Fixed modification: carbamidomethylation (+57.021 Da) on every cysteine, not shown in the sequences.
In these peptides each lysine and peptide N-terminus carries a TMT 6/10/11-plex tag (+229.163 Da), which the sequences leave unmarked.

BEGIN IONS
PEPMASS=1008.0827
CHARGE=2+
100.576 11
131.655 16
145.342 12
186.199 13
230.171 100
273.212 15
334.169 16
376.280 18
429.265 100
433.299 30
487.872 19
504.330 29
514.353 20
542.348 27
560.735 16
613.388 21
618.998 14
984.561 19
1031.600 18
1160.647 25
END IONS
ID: AQIALEEASQQLAGK (very high)
PTMs: only the fixed ones
Explained intensity: 78%
Bonds covered: 8 of 14
Observed mass: 2014.151 Da
Order not shown by the fragments: A1-Q2, L5-E6, A8-L12
Peaks accounted for:
- intact tag, 230.171
- a1, 273.212
- y1, 376.280
- b2, 429.265
- y2, 433.299
- y3, 504.330
- a3, 514.353
- b3, 542.348
- b4, 613.388
- b7, 984.561
- y8, 1031.600
- y9, 1160.647

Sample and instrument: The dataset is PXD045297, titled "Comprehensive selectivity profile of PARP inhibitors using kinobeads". Sample organism: Homo sapiens. The sample: material: lysate mix of HEK293, K-562, HepG2 cells and placenta; method: kinobeads pull-down, TMT labelled. The sample was digested using trypsin.